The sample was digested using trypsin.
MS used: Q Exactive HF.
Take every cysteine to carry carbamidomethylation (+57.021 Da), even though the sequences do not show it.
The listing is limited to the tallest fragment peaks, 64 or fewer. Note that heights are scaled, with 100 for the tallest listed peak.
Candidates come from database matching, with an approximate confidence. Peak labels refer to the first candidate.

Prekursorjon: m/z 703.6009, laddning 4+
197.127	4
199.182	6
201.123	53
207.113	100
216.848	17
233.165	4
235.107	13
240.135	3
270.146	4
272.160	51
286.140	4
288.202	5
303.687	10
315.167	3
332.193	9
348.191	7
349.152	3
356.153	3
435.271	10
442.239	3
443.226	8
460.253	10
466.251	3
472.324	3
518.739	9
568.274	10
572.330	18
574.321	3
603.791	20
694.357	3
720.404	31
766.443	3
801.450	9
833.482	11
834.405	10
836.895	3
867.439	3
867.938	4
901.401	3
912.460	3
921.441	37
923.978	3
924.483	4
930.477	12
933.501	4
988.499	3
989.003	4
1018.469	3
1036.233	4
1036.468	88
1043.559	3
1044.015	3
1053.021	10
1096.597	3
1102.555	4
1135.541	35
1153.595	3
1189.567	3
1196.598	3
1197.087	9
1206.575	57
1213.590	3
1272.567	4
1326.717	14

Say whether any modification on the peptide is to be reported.
None to report.

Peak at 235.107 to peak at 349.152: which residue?
They sit 114.045 apart, and that matches asparagine (N) (residue mass 114.043).

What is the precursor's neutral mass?
2810.374 Da, from (m/z − 1.00728) × 4.

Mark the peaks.
201.12 y2-NH3; 207.11 a2; 235.11 b2; 315.17 y3-NH3; 332.19 y3; 349.15 b3; 442.24 y4-H2O; 443.23 y4-NH3; 460.25 y4; 720.40 y6; 833.48 y7; 867.44 y15++; 867.94 y15++ isotope; 923.98 y16++; 924.48 y16++ isotope; 988.50 y17++; 989.00 y17++ isotope; 1044.02 y18-H2O++; 1053.02 y18++; 1102.56 y19++; 1135.54 b11; 1196.60 y21++

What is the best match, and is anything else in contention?
SFNASTVEELGKRDDDDVIFIQNAK
Match confidence: firm, 99%